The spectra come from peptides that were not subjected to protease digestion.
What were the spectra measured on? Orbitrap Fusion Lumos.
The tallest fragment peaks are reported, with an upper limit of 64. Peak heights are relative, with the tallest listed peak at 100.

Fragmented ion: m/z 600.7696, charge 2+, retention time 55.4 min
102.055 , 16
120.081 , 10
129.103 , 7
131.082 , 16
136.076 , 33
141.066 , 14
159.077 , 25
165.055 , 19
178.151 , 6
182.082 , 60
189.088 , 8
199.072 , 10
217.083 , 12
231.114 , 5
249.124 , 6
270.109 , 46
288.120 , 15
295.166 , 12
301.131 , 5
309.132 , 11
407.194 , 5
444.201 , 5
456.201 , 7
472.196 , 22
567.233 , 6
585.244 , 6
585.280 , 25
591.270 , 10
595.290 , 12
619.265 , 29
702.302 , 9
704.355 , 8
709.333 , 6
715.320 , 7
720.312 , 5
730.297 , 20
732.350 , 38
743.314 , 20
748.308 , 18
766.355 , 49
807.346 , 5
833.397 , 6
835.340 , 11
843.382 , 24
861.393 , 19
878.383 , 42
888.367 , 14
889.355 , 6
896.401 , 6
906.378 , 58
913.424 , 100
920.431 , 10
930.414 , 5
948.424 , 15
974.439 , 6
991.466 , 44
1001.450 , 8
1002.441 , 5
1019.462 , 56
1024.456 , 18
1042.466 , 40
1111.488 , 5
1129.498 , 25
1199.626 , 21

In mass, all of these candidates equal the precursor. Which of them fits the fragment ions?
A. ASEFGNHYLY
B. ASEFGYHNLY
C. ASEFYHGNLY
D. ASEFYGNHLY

A
b and y ion matches: 13 for A, 11 for B, 10 for C and 10 for D.

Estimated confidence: very strong
Marked peaks: y1 +Y 182.082, y2 +L 295.166, y4 +HY 595.290, y5 +N 709.333, y6 +G 766.355, y7 +F 913.424, y8 +E 1042.466, y9 +S 1129.498, b2 +AS 159.077, b3 +E 288.120, b7 743.314, b8 +Y 906.378, b9 +L 1019.462, y7-NH3 896.401, y8-H2O 1024.456, y9-H2O 1111.488, b2-H2O 141.066, b3-H2O 270.109, b8-H2O 888.367, b8-NH3 889.355, b9-H2O 1001.450, b9-NH3 1002.441, a2 131.082, a7 715.320, a8 878.383, a9 991.466, SE-CO internal 189.088, SE-H2O internal 199.072, SE internal 217.083, HY internal 301.131, GNH internal 309.132, FGNH internal 456.201, GNHY internal 472.196, imm(E) 102.055, imm(F) 120.081, imm(Y) 136.076